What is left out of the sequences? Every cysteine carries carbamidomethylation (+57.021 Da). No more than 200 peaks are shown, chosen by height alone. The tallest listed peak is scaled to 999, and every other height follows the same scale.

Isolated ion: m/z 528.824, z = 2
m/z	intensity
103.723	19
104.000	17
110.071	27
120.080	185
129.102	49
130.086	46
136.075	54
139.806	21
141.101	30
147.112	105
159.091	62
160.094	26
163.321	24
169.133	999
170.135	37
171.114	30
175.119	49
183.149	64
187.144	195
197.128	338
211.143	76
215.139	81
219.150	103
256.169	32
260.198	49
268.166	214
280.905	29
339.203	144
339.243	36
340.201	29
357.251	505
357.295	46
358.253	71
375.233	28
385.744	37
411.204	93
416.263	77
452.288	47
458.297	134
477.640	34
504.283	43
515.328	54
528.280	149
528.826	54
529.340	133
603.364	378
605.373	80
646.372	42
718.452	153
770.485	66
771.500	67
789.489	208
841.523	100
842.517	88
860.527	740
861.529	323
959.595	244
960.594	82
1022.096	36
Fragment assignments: imm(F) = 120.080, y1-H2O = 129.102, y1-NH3 = 130.086, y1 = 147.112, a2 = 169.133, a2 13C = 170.135, VA internal = 171.114, PL-CO internal = 183.149, b2 = 197.128, PL internal = 211.143, AAL internal = 256.169, y2 = 260.198, b3 = 268.166, b4 = 339.203, y3 = 357.251, y3 13C = 358.253, b5 = 452.288, y4 = 458.297, prec++ = 528.826, y5 = 605.373, y6 = 718.452, y7 = 789.489, y8 = 860.527, y8 13C = 861.529, y9 = 959.595, y9 13C = 960.594
Top hit: PVAALFTPLK
How sure: 0.99
Competing matches: none in contention
Monoisotopic mass: 1055.6379 Da | Explained intensity: 69% | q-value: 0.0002 | From protein: Protein transport protein Sec23A (SEC23A, Q15436) | Protein's organism: Homo sapiens | Precursor neutral mass: 1055.633 Da | Order taken from the database: none

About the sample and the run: Sample species: Homo sapiens. The proteins had been digested by trypsin. MS/MS acquired on Orbitrap Fusion Lumos.